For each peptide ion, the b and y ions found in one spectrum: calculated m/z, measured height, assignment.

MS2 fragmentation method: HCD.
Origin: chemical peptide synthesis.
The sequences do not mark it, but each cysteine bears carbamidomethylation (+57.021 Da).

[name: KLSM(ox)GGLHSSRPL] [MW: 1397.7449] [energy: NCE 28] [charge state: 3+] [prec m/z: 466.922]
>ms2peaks
[229.1547, 8] y2
[242.1863, 7] b2
[348.6930, 35] y6++
[385.2558, 2] y3
[405.2350, 1] y7++
[420.7234, 24] b8++
[433.7458, 2] y8++
[462.2565, 13] y9++
[464.2395, 6] b9++
[472.2878, 15] y4
[535.7742, 9] y10++
[559.3198, 57] y5
[579.2902, 100] y11++
[585.8060, 2] b11++
[590.2966, 4] b6
[635.8323, 77] y12++
[696.3787, 12] y6
[703.3807, 13] b7
[923.5057, 3] y9
$$$$

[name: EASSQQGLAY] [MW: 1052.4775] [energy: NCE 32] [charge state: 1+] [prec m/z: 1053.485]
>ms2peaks
[182.0812, 17] y1
[201.0870, 44] b2
[253.1183, 33] y2
[288.1190, 39] b3
[375.1510, 22] b4
[503.2096, 75] b5
[551.2824, 47] y5
[631.2682, 53] b6
[688.2897, 100] b7
[801.3737, 53] b8
[872.4108, 19] b9
$$$$

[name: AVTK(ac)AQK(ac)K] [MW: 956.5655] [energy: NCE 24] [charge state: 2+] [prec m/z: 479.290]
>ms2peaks
[147.1128, 19] y1
[171.1128, 38] b2
[272.1605, 14] b3
[317.2183, 13] y2
[343.7134, 2] y5++
[394.2372, 89] y6++
[443.7715, 14] y7++
[445.2769, 13] y3
[513.3031, 2] b5
[516.3140, 38] y4
[641.3617, 2] b6
[686.4196, 22] y5
[787.4672, 100] y6
[811.4672, 2] b7
$$$$

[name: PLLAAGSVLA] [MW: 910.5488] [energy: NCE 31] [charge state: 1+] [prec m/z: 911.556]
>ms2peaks
[211.1441, 77] b2
[324.2282, 100] b3
[395.2653, 93] b4
[466.3024, 47] b5
[523.3239, 40] b6
[610.3559, 55] b7
[709.4243, 26] b8
[822.5084, 13] b9
$$$$

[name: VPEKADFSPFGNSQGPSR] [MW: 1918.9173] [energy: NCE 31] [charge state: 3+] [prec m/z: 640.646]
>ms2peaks
[175.1190, 5] y1
[197.1284, 7] b2
[316.1616, 1] y6++
[326.1711, 2] b3
[359.2037, 9] y3
[373.1830, 1] y7++
[416.2252, 49] y4
[437.7189, 2] b8++
[475.2279, 4] y9++
[486.2453, 15] b9++
[523.7543, 55] y10++
[525.3031, 2] b5
[544.2838, 24] y5
[559.7795, 1] b10++
[567.2703, 4] y11++
[631.3158, 36] y6
[640.3301, 16] b6
[645.3117, 1] b12++
[688.8277, 4] b13++
[745.3588, 30] y7
[787.3985, 8] b7
[797.8840, 2] y15++
[802.3802, 100] y8
[862.4053, 3] y16++
[873.4101, 2] b17++
[874.4305, 42] b8
[910.9318, 11] y17++
[949.4486, 34] y9
[1046.5013, 28] y10
[1118.5516, 5] b10
[1133.5334, 2] y11
[1175.5731, 2] b11
$$$$

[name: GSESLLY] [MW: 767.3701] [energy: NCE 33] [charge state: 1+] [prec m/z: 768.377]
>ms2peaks
[145.0608, 31] b2
[182.0812, 10] y1
[274.1034, 100] b3
[295.1652, 28] y2
[361.1354, 70] b4
[474.2195, 65] b5
[587.3035, 17] b6
$$$$

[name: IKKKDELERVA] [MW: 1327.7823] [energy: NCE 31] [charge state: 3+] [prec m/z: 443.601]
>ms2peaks
[242.1863, 4] b2
[249.6918, 1] b4++
[294.1792, 1] y5++
[307.2052, 6] b5++
[345.2245, 6] y3
[371.7265, 5] b6++
[428.2686, 4] b7++
[474.2671, 23] y4
[480.2614, 13] y8++
[544.3090, 86] y9++
[570.8404, 1] b9++
[587.3511, 15] y5
[608.3564, 100] y10++
[716.3937, 11] y6
[742.4457, 3] b6
[831.4207, 15] y7
[959.5156, 12] y8
[1087.6106, 2] y9
$$$$